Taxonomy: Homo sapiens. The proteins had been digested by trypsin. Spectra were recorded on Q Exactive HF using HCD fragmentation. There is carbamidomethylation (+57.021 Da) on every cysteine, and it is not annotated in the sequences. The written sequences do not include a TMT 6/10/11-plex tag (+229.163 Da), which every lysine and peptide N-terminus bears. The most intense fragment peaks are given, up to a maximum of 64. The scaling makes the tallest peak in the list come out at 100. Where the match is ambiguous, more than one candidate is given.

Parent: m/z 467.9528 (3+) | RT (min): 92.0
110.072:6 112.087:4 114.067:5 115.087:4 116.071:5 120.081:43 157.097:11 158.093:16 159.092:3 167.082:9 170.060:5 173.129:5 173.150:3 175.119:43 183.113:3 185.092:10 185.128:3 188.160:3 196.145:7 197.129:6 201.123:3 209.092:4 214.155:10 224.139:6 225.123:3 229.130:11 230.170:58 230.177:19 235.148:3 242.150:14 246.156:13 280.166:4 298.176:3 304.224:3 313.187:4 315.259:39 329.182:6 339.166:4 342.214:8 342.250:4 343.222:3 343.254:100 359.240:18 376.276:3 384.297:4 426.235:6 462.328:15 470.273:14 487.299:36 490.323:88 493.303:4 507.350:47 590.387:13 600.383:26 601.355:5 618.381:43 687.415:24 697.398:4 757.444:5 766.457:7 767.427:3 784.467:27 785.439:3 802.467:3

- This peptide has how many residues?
  It contains 10 residues.

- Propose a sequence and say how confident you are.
  LFQPSIQLAR
Estimated confidence: near certain

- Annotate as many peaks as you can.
  175.119 → y1
246.156 → y2
359.240 → y3
487.299 → y4
600.383 → y5
687.415 → y6
784.467 → y7
343.254 → b1
490.323 → b2
618.381 → b3
802.467 → b5
158.093 → y1-NH3
229.130 → y2-NH3
342.214 → y3-NH3
470.273 → y4-NH3
766.457 → y7-H2O
601.355 → b3-NH3
785.439 → b5-NH3
315.259 → a1
462.328 → a2
590.387 → a3
157.097 → PS-CO internal
167.082 → PS-H2O internal
173.129 → SI-CO internal
183.113 → SI-H2O internal
185.092 → PS internal
185.128 → LA internal
201.123 → SI internal
214.155 → IQ-CO internal
242.150 → IQ internal
280.166 → PSI-H2O internal
298.176 → PSI internal
313.187 → QLA internal
329.182 → SIQ internal
426.235 → QPSI internal
112.087 → R-NH3 immonium
120.081 → F immonium
230.170 → intact tag

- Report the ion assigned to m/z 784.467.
  m/z 784.467 = y7; the last 7 residues (PSIQLAR), charge 1+.

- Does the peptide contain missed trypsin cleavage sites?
  No.

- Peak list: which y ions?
  y1, y2, y3, y4, y5, y6 and y7.

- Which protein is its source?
  Glutathione hydrolase 1 proenzyme (GGT1, P19440), residues 156 to 165 (shared; other genes: 2).